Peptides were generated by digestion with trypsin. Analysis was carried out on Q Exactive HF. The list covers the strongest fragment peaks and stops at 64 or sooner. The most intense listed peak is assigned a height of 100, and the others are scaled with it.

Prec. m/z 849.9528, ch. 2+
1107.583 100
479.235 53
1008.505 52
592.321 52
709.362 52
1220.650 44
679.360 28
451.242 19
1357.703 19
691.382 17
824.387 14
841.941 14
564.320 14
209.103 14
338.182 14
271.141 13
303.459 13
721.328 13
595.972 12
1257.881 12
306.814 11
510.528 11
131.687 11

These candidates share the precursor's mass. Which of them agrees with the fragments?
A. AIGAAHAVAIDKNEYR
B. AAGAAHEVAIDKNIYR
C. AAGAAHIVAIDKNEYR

C
Totals of matched b and y ions: 7 for A, 6 for B and 12 for C.

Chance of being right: 99%
Annotation: 338.182 -> y_2 | 709.362 -> y_5 | 824.387 -> y_6 | 1008.505 -> y_8 | 1107.583 -> y_9 | 1220.650 -> y_10 | 1357.703 -> y_11 | 679.360 -> y_11(2+) | 271.141 -> b_4 | 479.235 -> b_6 | 592.321 -> b_7 | 691.382 -> b_8 | 451.242 -> a_6 | 564.320 -> a_7 | 209.103 -> internal-AH